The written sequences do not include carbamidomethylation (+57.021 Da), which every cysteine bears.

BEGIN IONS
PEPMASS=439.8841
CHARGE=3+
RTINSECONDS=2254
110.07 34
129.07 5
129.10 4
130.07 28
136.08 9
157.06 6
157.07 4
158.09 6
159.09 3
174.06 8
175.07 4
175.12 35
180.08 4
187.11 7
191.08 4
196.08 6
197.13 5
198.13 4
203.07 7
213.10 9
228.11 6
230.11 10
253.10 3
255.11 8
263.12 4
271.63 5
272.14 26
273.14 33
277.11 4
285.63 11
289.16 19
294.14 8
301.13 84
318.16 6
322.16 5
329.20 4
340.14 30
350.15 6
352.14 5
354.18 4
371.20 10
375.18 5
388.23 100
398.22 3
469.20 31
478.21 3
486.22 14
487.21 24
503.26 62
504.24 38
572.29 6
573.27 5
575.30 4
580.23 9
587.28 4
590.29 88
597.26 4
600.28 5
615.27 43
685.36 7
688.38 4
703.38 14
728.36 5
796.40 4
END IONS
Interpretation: HYWQLSDVNR 0.99
Modified residues: none
Formula: C59H84N18O17
Theoretical neutral mass: 1316.6262 Da
Species: Homo sapiens
Neutral mass: 1316.630 Da
Residues the ladder does not order: H1-Y2
Fragment annotation:
imm. H 110.07
imm. Y 136.08
y1-NH3 158.09
imm. W 159.09
int(SD-CO) 175.07
y1 175.12
int(SD) 203.07
y2-NH3 272.14
a2 273.14
y2 289.16
b2 301.13
int(YW-CO) 322.16
int(YW) 350.15
y3-NH3 371.20
y3 388.23
b3-H2O 469.20
int(YWQ) 478.21
b3 487.21
y4 503.26
y5-H2O 572.29
y5-NH3 573.27
a4 587.28
y5 590.29
b4-H2O 597.26
b4 615.27
y6-H2O 685.36
y6 703.38
b5 728.36

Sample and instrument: The sample derives from Homo sapiens. Ions fragmented via HCD.